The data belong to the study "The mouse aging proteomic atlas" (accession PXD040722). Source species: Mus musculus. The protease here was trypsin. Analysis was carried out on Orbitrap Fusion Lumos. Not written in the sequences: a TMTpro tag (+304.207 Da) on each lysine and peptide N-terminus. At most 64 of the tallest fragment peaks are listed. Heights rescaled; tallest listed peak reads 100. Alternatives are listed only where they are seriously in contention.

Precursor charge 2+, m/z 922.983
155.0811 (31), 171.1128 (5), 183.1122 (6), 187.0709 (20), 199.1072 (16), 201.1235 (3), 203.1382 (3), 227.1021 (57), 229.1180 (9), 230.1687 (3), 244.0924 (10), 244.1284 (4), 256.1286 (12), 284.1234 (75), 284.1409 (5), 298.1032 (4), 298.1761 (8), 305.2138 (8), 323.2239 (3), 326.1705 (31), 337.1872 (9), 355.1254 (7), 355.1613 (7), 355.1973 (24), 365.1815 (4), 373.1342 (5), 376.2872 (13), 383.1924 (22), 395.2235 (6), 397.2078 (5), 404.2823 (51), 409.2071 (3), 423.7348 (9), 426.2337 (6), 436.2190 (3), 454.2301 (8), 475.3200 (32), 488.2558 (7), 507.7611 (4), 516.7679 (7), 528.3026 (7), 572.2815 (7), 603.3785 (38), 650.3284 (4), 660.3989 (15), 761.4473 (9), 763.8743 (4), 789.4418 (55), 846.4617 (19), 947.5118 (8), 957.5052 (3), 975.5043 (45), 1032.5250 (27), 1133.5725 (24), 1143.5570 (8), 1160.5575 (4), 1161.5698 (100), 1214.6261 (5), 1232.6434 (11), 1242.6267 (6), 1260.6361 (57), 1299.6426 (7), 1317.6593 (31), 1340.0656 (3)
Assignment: VAQGQ(deam)GEGEVGPEVAL (99%)
Mods: deamidation on Q5
Cleavages seen: 12 of 15
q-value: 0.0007
Organism: Mus musculus
Neutral mass: 1843.951 Da
Stretches of unproven order: P12-V14, A15-L16
Assigned peaks: y2 +AL at 203.1382; y5 +PEV at 528.3026; b1 +V at 404.2823; b2 +A at 475.3200; b3 +Q at 603.3785; b4 +G at 660.3989; b5 +Q(deam) at 789.4418; b6 +G at 846.4617; b7 +E at 975.5043; b8 +G at 1032.5250; b9 +E at 1161.5698; b10 +V at 1260.6361; b11 +G at 1317.6593; b9-H2O at 1143.5570; b10-H2O at 1242.6267; b11-H2O at 1299.6426; a1 at 376.2872; a5 at 761.4473; a7 at 947.5118; a9 at 1133.5725; a10 at 1232.6434; internal GP at 155.0811; internal VA at 171.1128; internal GQ(deam) at 187.0709; internal PE-CO at 199.1072; internal EV-CO at 201.1235; internal PE at 227.1021; internal EV at 229.1180; internal GQ(deam)G at 244.0924; internal GPE at 284.1234; internal PEV at 326.1705; internal GQ(deam)GE at 373.1342; internal EVGP at 383.1924; internal PEVA at 397.2078; whole tag at 305.2138